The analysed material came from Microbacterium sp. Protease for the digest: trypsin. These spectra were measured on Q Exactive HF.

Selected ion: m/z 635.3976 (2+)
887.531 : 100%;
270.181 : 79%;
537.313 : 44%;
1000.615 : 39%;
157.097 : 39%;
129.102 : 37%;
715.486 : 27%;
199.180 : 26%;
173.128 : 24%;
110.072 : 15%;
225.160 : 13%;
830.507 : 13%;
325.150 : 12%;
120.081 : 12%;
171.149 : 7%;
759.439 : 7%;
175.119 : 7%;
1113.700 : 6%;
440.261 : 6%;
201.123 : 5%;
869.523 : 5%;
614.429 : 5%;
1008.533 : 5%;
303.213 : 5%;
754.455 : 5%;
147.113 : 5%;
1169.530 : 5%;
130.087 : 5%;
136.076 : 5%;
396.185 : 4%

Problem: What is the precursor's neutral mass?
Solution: Neutral mass = 2 × (m/z − 1.00728) = 1268.781 Da.

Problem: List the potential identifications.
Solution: GVLIGDTVVLRK
Assignment confidence: almost certain

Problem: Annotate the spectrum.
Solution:
129.102  a2
130.087  y1-NH3
147.113  y1
157.097  b2
173.128  internal TV-CO
201.123  internal TV
270.181  b3
303.213  y2
614.429  y5
715.486  y6
830.507  y7
869.523  y8-H2O
887.531  y8
1000.615  y9
1113.700  y10

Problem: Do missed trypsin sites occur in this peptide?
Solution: No cut occurred after R11, so the count is 1.

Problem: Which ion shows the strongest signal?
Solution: At m/z 887.531 the ion is y8, which denotes the last 8 residues (GDTVVLRK), charge 1+.